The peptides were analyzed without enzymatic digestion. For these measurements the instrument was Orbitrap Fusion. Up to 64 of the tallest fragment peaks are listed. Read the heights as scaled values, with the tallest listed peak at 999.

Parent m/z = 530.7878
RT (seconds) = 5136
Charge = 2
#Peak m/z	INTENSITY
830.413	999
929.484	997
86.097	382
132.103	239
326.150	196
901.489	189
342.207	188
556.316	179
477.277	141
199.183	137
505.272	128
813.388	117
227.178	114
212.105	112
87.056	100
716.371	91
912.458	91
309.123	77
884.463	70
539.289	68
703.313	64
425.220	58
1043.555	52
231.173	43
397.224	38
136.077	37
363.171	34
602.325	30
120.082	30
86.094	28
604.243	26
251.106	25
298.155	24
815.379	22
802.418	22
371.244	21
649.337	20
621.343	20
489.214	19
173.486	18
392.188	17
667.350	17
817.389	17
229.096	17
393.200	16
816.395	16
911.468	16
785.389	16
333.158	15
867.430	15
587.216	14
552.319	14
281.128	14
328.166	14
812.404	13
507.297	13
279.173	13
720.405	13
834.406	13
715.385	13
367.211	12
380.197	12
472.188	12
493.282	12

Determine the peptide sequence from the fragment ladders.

From precursor m/z 530.7878 and charge 2+, the neutral mass comes to 1059.561 Da.

The y-ion series, read from the C-terminus, with a start of 19.018 (water plus a proton):
y1 132.103: +113.085 = L/I
y2 231.173: +99.070 = V
y 556.316: +325.143 = an unresolved gap
y 834.406: +278.090 = tentatively D + Y, or F + M, or M + M(+15.99), order unknown
Between the last y ion and the whole peptide (MH+): 226.16 = a gap consistent with L/I + L/I

The b-ion series, read from the N-terminus, with a start of 1.007 (one proton):
b2 227.178: +226.171 = a gap consistent with L/I + L/I
b3 342.207: +115.029 = D
b4 505.272: +163.065 = Y
b5 602.325: +97.053 = P
b6 716.371: +114.046 = N
b7 830.413: +114.042 = N
b8 929.484: +99.071 = V
From the last b ion up to MH+ less water: 113.07 = L/I

These steps get as far as (226.171 Da)DYPNNVL, leaving the gaps open. I and L are not distinguished.

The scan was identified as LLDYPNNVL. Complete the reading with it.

226.171 Da is LL, whose residues add up to 226.168.
Total: 1059.560 Da calculated, 1059.561 Da from the precursor.

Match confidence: confident
Fragment assignments:
m/z 830.413: b_7
m/z 929.484: b_8
m/z 86.097: L/I immonium
m/z 132.103: y_1
m/z 326.150: internal PNN
m/z 901.489: a_8
m/z 342.207: b_3
m/z 556.316: y_5
m/z 477.277: a_4
m/z 199.183: a_2
m/z 505.272: b_4
m/z 813.388: b_7-17
m/z 227.178: b_2
m/z 212.105: internal PN
m/z 87.056: N immonium
m/z 716.371: b_6
m/z 912.458: b_8-17
m/z 539.289: y_5-17
m/z 425.220: internal PNNV
m/z 231.173: y_2
m/z 136.077: Y immonium
m/z 602.325: b_5
m/z 802.418: a_7
m/z 489.214: internal YPNN
m/z 392.188: internal LDY
m/z 817.389: y_7-17
m/z 229.096: internal NN
m/z 816.395: y_7-18
m/z 911.468: b_8-18
m/z 328.166: internal NNV
m/z 812.404: b_7-18
m/z 834.406: y_7